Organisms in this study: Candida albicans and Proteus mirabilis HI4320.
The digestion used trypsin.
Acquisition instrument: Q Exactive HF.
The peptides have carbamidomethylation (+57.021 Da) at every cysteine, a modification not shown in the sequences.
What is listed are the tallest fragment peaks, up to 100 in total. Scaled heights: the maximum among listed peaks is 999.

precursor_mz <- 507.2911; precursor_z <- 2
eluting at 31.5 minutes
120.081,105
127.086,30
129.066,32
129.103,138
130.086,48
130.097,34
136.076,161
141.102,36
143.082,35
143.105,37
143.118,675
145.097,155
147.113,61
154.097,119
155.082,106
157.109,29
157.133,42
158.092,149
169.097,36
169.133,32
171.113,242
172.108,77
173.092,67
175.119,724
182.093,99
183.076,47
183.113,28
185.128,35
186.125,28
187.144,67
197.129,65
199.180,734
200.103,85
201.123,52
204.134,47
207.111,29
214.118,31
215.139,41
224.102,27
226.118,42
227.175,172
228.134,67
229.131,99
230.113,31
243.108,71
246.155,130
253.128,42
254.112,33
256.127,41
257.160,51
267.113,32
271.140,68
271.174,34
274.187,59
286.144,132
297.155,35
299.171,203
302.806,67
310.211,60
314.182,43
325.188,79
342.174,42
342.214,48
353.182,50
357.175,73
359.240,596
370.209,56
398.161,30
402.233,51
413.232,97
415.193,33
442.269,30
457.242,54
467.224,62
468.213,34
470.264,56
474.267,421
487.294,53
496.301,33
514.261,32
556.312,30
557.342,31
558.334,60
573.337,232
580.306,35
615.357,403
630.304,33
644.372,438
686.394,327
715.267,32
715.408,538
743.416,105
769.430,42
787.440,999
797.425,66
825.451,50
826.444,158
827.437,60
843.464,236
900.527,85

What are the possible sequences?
{"AVQAAVDIAR": "very strong"}

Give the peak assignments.
175.12 = y1 | 246.16 = y2 | 359.24 = y3 | 474.27 = y4 | 573.34 = y5 | 644.37 = y6 | 715.41 = y7 | 843.46 = y8 | 171.11 = b2 | 299.17 = b3 | 370.21 = b4 | 157.11 = y1-H2O | 158.09 = y1-NH3 | 229.13 = y2-NH3 | 342.21 = y3-NH3 | 457.24 = y4-NH3 | 556.31 = y5-NH3 | 825.45 = y8-H2O | 826.44 = y8-NH3 | 413.23 = y8-H2O(2+) | 353.18 = b4-NH3 | 143.12 = a2 | 271.17 = a3 | 143.08 = int. AA | 157.13 = int. IA-CO | 172.11 = int. QA-CO | 185.13 = int. IA | 200.10 = int. QA | 228.13 = int. VQ | 271.14 = int. QAA | 357.18 = int. AAVD
Looks chimeric with: IITAGANVVR, 2+, precursor 507.31. Ions: 227.18 = b2 | 274.19 = y2 | 558.33 = y5 | 615.36 = y6 | 686.39 = y7 | 787.44 = y8 | 900.53 = y9